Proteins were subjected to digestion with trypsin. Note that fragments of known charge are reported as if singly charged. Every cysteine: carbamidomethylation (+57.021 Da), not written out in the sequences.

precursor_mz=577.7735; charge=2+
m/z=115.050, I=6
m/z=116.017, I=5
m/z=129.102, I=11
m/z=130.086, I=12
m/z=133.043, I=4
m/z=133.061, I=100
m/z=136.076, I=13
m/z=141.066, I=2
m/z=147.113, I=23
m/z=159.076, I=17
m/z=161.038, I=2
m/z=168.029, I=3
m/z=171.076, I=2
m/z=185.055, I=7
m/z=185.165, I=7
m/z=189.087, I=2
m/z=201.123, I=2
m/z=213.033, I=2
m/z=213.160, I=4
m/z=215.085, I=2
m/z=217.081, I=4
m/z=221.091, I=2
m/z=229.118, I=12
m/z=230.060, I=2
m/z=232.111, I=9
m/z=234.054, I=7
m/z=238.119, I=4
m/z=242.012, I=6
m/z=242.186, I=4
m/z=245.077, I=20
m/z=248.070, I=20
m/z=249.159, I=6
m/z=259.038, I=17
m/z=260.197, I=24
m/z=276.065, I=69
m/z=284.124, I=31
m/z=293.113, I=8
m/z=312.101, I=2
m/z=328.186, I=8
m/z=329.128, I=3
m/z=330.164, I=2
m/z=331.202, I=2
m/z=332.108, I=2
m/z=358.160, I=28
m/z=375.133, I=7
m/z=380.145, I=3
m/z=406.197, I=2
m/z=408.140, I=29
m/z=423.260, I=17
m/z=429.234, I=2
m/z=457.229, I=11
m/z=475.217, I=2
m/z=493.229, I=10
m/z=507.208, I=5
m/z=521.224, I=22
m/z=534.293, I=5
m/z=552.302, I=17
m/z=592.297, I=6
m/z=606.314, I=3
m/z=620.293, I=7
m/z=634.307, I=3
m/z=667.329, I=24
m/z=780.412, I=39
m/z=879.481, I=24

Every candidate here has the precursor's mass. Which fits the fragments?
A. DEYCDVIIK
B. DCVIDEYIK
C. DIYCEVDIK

Choice B (DCVIDEYIK).

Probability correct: 99%
Marked peaks:
129.102  y1-H2O
130.086  y1-NH3
133.043  Imm-C(cam)
136.076  Imm-Y
147.113  y1
242.186  y2-H2O
248.070  a2
260.197  y2
276.065  b2
328.186  int(VID)
358.160  int(IDE)
375.133  b3
406.197  int(EYI)
408.140  int(DEY)
423.260  y3
457.229  int(VIDE)
521.224  int(IDEY)
534.293  y4-H2O
552.302  y4
667.329  y5
780.412  y6
879.481  y7